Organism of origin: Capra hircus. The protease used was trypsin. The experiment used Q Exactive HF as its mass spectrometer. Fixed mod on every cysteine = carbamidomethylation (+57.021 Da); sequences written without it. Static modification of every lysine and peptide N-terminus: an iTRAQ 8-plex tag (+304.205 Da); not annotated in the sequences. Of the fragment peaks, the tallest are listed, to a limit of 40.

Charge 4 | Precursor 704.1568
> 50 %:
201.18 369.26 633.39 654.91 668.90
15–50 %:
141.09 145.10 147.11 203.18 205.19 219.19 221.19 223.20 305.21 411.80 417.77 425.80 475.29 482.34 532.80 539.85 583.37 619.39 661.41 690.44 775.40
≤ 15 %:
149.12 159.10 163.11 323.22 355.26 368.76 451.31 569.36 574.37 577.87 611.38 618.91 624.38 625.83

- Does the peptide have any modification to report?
  No, none to report.

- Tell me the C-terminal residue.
  Lysine [K].

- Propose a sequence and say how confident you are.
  {"KILDSVGIEADDDRLNK": "very strong"}

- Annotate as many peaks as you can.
  tag ion (305.21), b1^2+ (369.26), y4^2+ (417.77), b2^2+ (425.80), y1 (451.31), y5^2+ (475.29), b3^2+ (482.34), y6^2+ (532.80), b4^2+ (539.85), b5-18^2+ (574.37), b5^2+ (583.37), y8^2+ (625.83), b7^2+ (661.41), y11^2+ (775.40)

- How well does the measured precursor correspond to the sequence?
  The deviation from the calculated m/z of 704.1588 is -2.9 ppm.